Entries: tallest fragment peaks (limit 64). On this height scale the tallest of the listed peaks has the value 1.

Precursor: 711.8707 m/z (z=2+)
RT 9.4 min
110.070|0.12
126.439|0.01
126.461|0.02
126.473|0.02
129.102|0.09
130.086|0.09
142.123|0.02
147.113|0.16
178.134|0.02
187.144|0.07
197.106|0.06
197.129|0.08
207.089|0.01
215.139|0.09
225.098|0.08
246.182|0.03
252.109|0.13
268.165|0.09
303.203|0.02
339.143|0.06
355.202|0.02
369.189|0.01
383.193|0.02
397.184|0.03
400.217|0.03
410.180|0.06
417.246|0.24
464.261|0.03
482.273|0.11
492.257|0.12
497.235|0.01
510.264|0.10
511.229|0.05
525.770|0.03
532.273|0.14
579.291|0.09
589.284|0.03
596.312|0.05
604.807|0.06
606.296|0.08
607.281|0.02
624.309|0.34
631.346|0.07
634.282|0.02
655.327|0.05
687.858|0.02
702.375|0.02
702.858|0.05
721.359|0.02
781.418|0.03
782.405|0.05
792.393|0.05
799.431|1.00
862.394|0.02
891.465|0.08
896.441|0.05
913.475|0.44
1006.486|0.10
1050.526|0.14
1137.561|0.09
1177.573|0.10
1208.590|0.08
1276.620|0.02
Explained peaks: 147.113 is y1 +K | 246.182 is y2 +V | 303.203 is y3 +G | 417.246 is y4 +N | 532.273 is y5 +D | 631.346 is y6 +V | 702.375 is y7 +A | 799.431 is y8 +P | 400.217 is y8^2 | 913.475 is y9 +N | 1050.526 is y10 +H | 525.770 is y10^2 | 1137.561 is y11 +S | 1208.590 is y12 +A | 604.807 is y12^2 | 655.327 is y13^2 +T | 215.139 is b2 +IT | 510.264 is b5 +ASH | 624.309 is b6 +N | 721.359 is b7 +P | 792.393 is b8 +A | 891.465 is b9 +V | 1006.486 is b10 +D | 1177.573 is b12 +NG | 589.284 is b12^2 | 1276.620 is b13 +V | 129.102 is y1-18 | 130.086 is y1-17 | 781.418 is y8-18 | 782.405 is y8-17 | 896.441 is y9-17 | 197.129 is b2-18 | 268.165 is b3-18 | 355.202 is b4-18 | 492.257 is b5-18 | 606.296 is b6-18 | 607.281 is b6-17 | 187.144 is a2 | 482.273 is a5 | 596.312 is a6 | 702.858 is parent-18^2 | 207.089 is int SH-18 | 225.098 is int SH | 252.109 is int HN | 339.143 is int SHN | 383.193 is int PAVD | 397.184 is int TASH | 410.180 is int ASHN | 497.235 is int PAVDN | 110.070 is imm. H
Suggested sequence: ITASHNPAVDNGVK
ID confidence: confident, 99%
Modified residues: none; Formula: C60H99N19O21; Error: +0.4 ppm; Protein's organism: Sordaria macrospora; Measured neutral mass: 1421.727 Da; Peptide ends: one end was not made by the enzyme; Order not fixed by the main ion series: none

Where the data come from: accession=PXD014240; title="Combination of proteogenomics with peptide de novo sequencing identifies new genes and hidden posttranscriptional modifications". This sample is of Sordaria macrospora origin. Protease: trypsin.